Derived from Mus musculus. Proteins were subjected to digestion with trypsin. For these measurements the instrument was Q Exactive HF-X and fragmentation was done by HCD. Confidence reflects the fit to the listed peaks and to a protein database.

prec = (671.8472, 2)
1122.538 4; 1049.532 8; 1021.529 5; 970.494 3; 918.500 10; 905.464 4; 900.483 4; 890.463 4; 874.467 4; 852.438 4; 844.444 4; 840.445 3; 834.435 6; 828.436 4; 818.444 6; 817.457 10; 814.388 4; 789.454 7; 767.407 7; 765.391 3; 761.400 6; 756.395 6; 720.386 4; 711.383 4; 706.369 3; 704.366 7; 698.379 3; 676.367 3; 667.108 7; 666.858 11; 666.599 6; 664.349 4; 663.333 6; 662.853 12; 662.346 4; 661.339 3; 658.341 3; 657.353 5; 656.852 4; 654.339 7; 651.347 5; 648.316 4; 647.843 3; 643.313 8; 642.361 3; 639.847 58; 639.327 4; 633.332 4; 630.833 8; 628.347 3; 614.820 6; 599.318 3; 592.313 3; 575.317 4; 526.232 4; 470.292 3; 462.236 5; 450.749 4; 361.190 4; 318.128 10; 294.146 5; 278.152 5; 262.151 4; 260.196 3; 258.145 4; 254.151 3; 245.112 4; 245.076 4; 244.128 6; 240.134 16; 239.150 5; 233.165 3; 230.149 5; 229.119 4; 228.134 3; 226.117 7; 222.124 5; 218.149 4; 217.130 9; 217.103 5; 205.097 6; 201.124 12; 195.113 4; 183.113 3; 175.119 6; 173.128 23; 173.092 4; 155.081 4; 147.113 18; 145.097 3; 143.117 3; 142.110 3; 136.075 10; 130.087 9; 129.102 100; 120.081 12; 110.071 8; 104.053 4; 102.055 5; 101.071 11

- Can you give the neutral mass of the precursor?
  Result 1341.680 Da; calc: (m/z − 1.00728) × 2.

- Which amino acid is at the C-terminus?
  K (lysine).

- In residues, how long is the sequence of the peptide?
  Number of residues: 11.

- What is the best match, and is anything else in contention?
  EARYIAITMM[Oxidation]K
Chance of being right: 85%
Other candidates: EARYIAITM[Oxidation]MK, probability 15%
The doubt is over which residue is modified.

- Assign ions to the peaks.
  147.113: y1; 294.146: y2; 526.232: y4; 639.327: y5; 633.332: b5; 704.366: b6; 817.457: b7; 918.500: b8; 1049.532: b9; 129.102: y1-H2O; 130.087: y1-NH3; 230.149: y2-CH4SO; 361.190: y3-CH4SO; 462.236: y4-CH4SO; 575.317: y5-CH4SO; 900.483: b8-H2O; 450.749: b8-H2O 2+; 102.055: a1; 173.092: a2; 789.454: a7; 639.847: precursor-CH4SO 2+; 662.853: precursor-H2O 2+; 663.333: precursor-NH3 2+; 104.053: imm M; 136.075: imm Y

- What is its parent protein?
  E3 ubiquitin-protein ligase MYCBP2 (Mycbp2, Q7TPH6), residues 2362 to 2372.

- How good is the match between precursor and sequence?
  With a calculated m/z of 671.8465, the error comes to +1.0 ppm.

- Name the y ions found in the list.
  y1, y2, y4 and y5.